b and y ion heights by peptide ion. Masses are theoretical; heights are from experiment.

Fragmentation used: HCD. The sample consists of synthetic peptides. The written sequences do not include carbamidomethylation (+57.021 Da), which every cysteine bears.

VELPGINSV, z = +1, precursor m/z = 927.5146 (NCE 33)
205.118 3 y2
229.118 26 b2
319.161 8 y3
342.202 8 b3
432.245 2 y4
489.267 2 y5
496.277 16 b5
586.320 100 y6
609.361 4 b6
699.404 12 y7

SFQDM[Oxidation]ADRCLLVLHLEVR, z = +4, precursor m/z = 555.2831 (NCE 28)
175.119 3 y1
235.108 17 b2
274.187 11 y2
327.190 12 y5++
363.166 2 b3
383.732 7 y6++
403.230 5 y3
433.266 4 y7++
469.947 2 y11+++
508.289 4 y12+++
516.314 14 y4
531.968 5 y13+++
580.980 10 y14+++
619.322 41 y15+++
653.373 23 y5
662.008 100 y16+++
704.416 2 y11++
711.031 4 y17+++
766.457 13 y6
865.525 8 y7
928.479 1 y15++
978.609 2 y8

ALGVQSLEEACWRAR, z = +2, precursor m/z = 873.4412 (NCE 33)
175.119 57 y1
185.128 37 b2
242.150 100 b3
246.156 30 y2
341.218 31 b4
402.257 5 y3
469.277 11 b5
474.727 19 y7++
539.248 8 y8++
556.309 10 b6
588.336 7 y4
595.790 11 y9++
639.306 22 y10++
703.336 34 y11++
748.367 6 y5
752.870 17 y12++
781.381 69 y13++
798.436 8 b8
819.404 39 y6
837.923 22 y14++
927.478 8 b9
948.447 24 y7
1077.489 24 y8
1190.573 14 y9
1277.606 22 y10
1405.664 23 y11
1500.726 12 b13
1571.763 11 b14

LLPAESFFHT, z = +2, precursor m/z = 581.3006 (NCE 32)
227.175 12 b2
257.124 26 y2
404.193 10 y3
468.217 100 y8++
638.293 12 y5
767.336 29 y6
838.373 44 y7
935.426 54 y8

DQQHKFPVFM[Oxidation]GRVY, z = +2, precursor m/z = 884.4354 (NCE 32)
182.081 3 y1
244.093 67 b2
281.150 3 y2
372.151 47 b3
437.251 3 y3
494.272 20 y4
509.210 64 b4
630.334 3 y10++
637.305 100 b5
641.308 8 y5
698.863 22 y11++
744.364 8 b12++
762.893 5 y12++
784.374 69 b6
788.376 12 y6
793.898 5 b13++
826.922 8 y13++
881.426 3 b7
887.444 3 y7
980.495 6 b8
984.497 84 y8
1127.563 3 b9
1131.566 53 y9
1259.661 19 y10
1396.719 3 y11

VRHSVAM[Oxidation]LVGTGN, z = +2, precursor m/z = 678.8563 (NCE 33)
133.061 20 y1
190.082 27 y2
256.177 6 b2
291.130 10 y3
325.690 8 b6++
348.151 15 y4
393.236 3 b3
399.208 100 b7++
447.220 8 y5
455.750 64 b8++
480.268 4 b4
505.284 14 b9++
533.795 10 b10++
560.304 2 y6
579.336 13 b5
584.319 5 b11++
612.830 3 b12++
629.322 2 y12++
650.373 11 b6
797.409 18 b7
910.493 22 b8
1009.561 35 b9
1066.583 10 b10
1101.536 1 y11
1167.630 2 b11
1224.652 2 b12

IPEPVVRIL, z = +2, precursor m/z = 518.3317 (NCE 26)
211.144 11 b2
340.187 17 b3
348.742 21 y6++
396.242 2 b7++
401.287 4 y3
413.263 1 y7++
452.784 5 b8++
461.790 100 y8++
500.355 4 y4
599.424 3 y5
696.477 57 y6
825.519 15 y7
922.572 8 y8

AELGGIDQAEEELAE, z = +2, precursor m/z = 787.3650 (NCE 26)
148.060 67 y1
201.087 30 b2
219.098 100 y2
314.171 19 b3
332.182 10 y3
371.193 5 b4
428.214 9 b5
461.224 5 y4
541.298 31 b6
590.267 4 y5
656.325 17 b7
719.309 3 y6
784.384 15 b8
855.421 16 b9
984.463 19 b10
1113.506 31 b11
1242.548 92 b12
1355.633 13 b13